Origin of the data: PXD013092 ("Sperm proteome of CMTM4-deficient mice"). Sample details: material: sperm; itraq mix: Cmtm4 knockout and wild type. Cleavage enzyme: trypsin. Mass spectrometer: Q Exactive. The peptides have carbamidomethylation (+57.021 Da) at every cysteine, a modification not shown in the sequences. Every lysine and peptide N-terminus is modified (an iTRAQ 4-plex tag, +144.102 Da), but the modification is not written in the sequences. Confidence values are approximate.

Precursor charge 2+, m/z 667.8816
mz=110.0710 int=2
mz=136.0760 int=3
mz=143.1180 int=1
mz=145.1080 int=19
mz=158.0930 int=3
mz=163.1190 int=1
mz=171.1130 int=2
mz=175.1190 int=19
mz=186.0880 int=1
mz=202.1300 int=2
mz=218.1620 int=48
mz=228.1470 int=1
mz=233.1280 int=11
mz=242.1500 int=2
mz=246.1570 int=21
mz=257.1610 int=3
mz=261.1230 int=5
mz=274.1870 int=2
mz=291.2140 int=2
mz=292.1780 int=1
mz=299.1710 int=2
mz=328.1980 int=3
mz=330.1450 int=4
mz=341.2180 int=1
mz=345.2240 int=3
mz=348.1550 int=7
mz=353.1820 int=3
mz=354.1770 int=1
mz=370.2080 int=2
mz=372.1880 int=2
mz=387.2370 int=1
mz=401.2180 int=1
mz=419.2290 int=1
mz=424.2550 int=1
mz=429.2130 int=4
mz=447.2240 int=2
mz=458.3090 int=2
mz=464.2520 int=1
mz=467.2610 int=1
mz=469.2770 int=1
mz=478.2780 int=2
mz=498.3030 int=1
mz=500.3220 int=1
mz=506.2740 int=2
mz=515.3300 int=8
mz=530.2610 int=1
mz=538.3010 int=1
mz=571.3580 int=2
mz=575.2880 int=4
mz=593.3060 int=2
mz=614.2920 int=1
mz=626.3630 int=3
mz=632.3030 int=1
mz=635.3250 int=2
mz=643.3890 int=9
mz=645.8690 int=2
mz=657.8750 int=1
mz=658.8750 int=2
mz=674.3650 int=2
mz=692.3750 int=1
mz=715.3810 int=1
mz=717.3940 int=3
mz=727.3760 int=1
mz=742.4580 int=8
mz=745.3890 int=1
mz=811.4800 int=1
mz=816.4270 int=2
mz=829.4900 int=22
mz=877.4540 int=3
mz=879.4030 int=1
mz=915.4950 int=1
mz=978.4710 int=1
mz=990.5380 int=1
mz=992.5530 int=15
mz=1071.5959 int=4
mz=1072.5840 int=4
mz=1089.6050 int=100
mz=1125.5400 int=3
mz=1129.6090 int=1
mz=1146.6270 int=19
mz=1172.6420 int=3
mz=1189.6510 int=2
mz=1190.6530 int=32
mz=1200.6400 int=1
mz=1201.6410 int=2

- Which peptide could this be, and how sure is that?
  1. TPYSVQGLAVR	99%

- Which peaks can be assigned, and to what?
  136.0760 is imm Y, 143.1180 is int(GL-CO), 145.1080 is whole tag, 158.0930 is y1-NH3+, 171.1130 is int(GL), 175.1190 is y1+, 186.0880 is int(QG), 218.1620 is a1+, 233.1280 is int(PY-CO), 242.1500 is int(GLA), 246.1570 is b1+, 257.1610 is y2-NH3+, 261.1230 is int(PY), 274.1870 is y2+, 299.1710 is int(QGL), 328.1980 is y3-NH3+, 330.1450 is int(PYS-H2O), 341.2180 is int(GLAV), 345.2240 is y3+, 348.1550 is int(PYS), 370.2080 is int(QGLA), 372.1880 is int(SVQG), 447.2240 is int(PYSV), 458.3090 is y4+, 478.2780 is a3+, 498.3030 is y5-NH3+, 506.2740 is b3+, 515.3300 is y5+, 593.3060 is b4+, 626.3630 is y6-NH3+, 632.3030 is int(PYSVQG), 643.3890 is y6+, 658.8750 is precursor-H2O++, 674.3650 is b5-H2O+, 692.3750 is b5+, 742.4580 is y7+, 811.4800 is y8-H2O+, 829.4900 is y8+, 877.4540 is b7+, 990.5380 is b8+, 992.5530 is y9+, 1071.5959 is y10-H2O+, 1072.5840 is y10-NH3+, 1089.6050 is y10+